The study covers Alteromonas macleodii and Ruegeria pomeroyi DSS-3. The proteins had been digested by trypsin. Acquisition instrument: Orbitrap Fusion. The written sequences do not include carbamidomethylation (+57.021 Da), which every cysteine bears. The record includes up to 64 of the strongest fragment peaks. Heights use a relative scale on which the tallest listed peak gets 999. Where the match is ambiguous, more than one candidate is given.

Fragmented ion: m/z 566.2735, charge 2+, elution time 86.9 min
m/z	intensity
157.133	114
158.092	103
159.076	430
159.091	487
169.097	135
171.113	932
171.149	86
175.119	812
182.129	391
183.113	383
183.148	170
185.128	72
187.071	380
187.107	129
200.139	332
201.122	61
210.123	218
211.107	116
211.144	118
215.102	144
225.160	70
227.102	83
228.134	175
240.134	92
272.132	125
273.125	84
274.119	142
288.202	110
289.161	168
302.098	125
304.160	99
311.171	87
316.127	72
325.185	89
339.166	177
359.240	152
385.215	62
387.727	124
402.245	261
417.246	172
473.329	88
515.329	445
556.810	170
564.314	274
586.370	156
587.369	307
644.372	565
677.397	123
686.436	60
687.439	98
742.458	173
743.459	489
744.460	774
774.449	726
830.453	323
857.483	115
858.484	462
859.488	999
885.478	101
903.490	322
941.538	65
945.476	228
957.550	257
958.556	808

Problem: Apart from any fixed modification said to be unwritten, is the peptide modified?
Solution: No modifications to list.

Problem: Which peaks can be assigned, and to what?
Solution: 175.119 [y1], 289.161 [y2], 402.245 [y3], 515.329 [y4], 644.372 [y5], 830.453 [y6], 945.476 [y7], 187.071 [b2], 302.098 [b3], 158.092 [y1-17], 272.132 [y2-17], 385.215 [y3-17], 159.076 [a2], 159.091 [imm. W]

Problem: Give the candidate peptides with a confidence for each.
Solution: DADWELINR [very high, 99%]

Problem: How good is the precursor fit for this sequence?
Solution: The m/z should be 566.2751 in theory, so the error is -2.8 ppm.